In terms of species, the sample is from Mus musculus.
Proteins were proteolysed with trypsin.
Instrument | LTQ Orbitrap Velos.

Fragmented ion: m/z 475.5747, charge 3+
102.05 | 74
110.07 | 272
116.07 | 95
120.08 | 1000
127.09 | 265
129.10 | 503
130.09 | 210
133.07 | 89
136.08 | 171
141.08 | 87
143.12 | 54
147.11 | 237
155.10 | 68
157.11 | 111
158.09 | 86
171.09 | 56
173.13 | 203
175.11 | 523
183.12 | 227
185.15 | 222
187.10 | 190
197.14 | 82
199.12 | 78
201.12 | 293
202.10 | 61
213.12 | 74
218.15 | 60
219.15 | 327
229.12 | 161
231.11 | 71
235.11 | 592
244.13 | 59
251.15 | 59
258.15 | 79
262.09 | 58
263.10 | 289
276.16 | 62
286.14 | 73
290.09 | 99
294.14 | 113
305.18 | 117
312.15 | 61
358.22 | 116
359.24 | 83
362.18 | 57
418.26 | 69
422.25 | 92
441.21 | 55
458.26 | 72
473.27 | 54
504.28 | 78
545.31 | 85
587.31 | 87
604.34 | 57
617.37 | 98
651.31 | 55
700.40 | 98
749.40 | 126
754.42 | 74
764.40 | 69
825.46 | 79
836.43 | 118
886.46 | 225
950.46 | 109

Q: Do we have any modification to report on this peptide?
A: Yes, report oxidation on M11.

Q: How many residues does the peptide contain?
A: 12 residues.

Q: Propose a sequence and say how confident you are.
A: IDFVGELNDKM(ox)K
Estimated probability: 99%

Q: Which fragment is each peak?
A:
102.05 Imm-E
120.08 Imm-F
129.10 y1-H2O
130.09 y1-NH3
147.11 y1
201.12 a2
229.12 b2
294.14 y2
587.31 y5-CH4SO
651.31 y5
700.40 y6-CH4SO
764.40 y6
886.46 y8-CH4SO
950.46 y8